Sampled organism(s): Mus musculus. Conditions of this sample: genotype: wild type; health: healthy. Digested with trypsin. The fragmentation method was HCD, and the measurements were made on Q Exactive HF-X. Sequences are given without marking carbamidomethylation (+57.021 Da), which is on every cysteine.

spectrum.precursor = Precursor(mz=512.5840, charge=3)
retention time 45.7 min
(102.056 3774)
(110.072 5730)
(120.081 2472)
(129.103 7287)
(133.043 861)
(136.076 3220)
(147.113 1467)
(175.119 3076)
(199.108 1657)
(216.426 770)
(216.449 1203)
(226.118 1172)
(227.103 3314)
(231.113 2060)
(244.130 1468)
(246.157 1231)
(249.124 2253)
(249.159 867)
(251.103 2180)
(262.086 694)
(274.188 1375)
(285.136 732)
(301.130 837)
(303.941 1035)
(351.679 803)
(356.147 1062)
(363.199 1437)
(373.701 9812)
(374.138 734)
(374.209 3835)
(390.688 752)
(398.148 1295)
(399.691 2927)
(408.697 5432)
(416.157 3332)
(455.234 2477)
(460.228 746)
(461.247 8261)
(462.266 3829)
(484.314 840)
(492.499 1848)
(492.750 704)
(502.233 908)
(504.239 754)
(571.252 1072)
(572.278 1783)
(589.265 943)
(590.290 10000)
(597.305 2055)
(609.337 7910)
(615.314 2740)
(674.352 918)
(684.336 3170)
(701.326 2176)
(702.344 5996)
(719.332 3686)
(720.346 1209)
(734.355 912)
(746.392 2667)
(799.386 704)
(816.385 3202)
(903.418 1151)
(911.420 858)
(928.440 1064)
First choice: EFDKLSPEESQAR
ID confidence: confident, 99%
Modifications: none
Formula: C65H102N18O25
Monoisotopic mass: 1534.7264 Da
Intensity explained: 45%
Protein match: Reticulocalbin-3 (Rcn3, Q8BH97)
Species: Mus musculus
Precursor neutral mass: 1534.730 Da
Residues whose order the peaks leave open: E1-L5, S10-Q11
Peaks accounted for: 175.119: y1, 246.157: y2, 461.247: y4, 590.290: y5, 719.332: y6, 816.385: y7, 408.697: y7++, 903.418: y8, 572.278: y5-H2O, 701.326: y6-H2O, 399.691: y7-H2O++, 374.138: b3-H2O, 502.233: b4-H2O, 615.314: b5-H2O, 702.344: b6-H2O, 351.679: b6-H2O++, 928.440: b8-H2O, 102.056: a1, 249.124: a2, 199.108: internal PE-CO, 227.103: internal PE, 244.130: internal DK, 356.147: internal PEE, 120.081: Imm-F
Likely also present: DYHFVTSR (2+, m/z 512.75): 363.199: y3, 416.157: b3, 462.266: y4, 609.337: y5, 746.392: y6